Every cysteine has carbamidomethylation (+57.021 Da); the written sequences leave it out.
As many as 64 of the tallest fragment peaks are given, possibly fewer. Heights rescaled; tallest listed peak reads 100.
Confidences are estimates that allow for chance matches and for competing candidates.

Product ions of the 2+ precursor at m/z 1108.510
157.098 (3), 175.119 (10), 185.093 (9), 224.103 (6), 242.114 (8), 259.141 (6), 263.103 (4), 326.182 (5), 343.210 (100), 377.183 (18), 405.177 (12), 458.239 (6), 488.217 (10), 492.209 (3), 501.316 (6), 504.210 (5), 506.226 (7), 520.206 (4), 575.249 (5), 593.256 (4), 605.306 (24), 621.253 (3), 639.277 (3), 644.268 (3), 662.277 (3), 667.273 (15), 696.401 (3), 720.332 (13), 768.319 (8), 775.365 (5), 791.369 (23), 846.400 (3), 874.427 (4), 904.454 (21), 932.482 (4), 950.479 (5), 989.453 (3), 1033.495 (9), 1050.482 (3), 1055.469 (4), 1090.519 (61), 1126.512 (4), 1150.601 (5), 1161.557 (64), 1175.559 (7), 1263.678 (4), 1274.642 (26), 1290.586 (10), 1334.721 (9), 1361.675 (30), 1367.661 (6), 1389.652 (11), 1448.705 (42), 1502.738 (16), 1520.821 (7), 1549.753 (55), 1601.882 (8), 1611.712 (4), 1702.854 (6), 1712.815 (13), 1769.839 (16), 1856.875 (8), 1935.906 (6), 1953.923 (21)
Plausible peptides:
- FDPSGYTSSLAGEIADFDPAR | 0.99
Modifications: none
Chemical formula: C98H142N24O35
Calculated monoisotopic mass: 2215.0069 Da
Matched intensity: 78%
Protein: Actinorhodin polyketide putative beta-ketoacyl synthase 2 (SRIMR7_02400, A0ABY3YSM7)
Taxon: Streptomyces rimosus
Residues whose order the peaks leave open: F1-D2, P19-A20
Peak identities:
- 157.098: int PS-CO
- 175.119: y1
- 185.093: int PS
- 224.103: int PSG-H2O
- 242.114: int PSG
- 263.103: b2
- 326.182: y3-NH3
- 343.210: y3
- 405.177: int PSGY
- 458.239: y4
- 504.210: b5
- 506.226: int PSGYT
- 593.256: int PSGYTS
- 605.306: y5
- 639.277: a6
- 667.273: b6
- 720.332: y6
- 768.319: b7
- 791.369: y7
- 904.454: y8
- 1033.495: y9
- 1055.469: b10
- 1090.519: y10
- 1126.512: b11
- 1161.557: y11
- 1274.642: y12
- 1361.675: y13
- 1448.705: y14
- 1549.753: y15
- 1611.712: b16
- 1712.815: y16
- 1769.839: y17
- 1856.875: y18
- 1935.906: y19-H2O
- 1953.923: y19

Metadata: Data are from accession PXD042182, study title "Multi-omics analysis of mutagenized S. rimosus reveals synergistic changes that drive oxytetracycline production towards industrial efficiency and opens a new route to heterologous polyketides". The analysed material came from Streptomyces rimosus subsp. rimosus. Experimental condition: material: cells. The protein sample was treated with trypsin for digestion. Mass spectrometer: Q Exactive HF. The software merged each recognised isotope cluster into one peak at charge 1.